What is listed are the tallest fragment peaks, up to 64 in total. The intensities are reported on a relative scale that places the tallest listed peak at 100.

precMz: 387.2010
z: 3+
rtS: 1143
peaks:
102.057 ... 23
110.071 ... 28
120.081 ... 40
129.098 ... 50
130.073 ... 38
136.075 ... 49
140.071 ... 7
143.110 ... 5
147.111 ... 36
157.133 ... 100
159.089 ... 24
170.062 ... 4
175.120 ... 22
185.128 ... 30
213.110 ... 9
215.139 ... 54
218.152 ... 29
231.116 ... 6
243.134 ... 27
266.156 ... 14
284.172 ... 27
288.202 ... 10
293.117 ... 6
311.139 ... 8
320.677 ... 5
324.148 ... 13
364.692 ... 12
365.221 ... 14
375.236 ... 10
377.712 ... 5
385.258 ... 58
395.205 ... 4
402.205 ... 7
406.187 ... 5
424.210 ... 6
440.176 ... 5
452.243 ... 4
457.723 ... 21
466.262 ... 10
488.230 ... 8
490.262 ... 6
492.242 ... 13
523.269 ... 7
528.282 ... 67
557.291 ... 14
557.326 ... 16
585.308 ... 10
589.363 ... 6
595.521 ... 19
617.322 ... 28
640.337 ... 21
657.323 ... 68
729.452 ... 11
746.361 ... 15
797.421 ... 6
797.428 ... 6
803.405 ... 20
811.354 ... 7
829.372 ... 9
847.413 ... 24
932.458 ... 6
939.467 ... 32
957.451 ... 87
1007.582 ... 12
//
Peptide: AIQTEFWHK, confident, 99%
PTMs: none; Mass error: -0.9 ppm; Matched intensity: 34%; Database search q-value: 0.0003; Observed mass: 1158.581 Da; Order not shown by the fragments: A1-I2, F6-W7
Matched peaks: imm. H = 110.071 | imm. F = 120.081 | y1 = 147.111 | a2 = 157.133 | imm. W = 159.089 | b2 = 185.128 | y2 = 284.172 | y6 2+ = 424.210 | y3-H2O = 452.243 | y7 2+ = 488.230 | y4 = 617.322 | y5 = 746.361 | y6 = 847.413 | y7-H2O = 957.451

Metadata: Digestion enzyme: trypsin.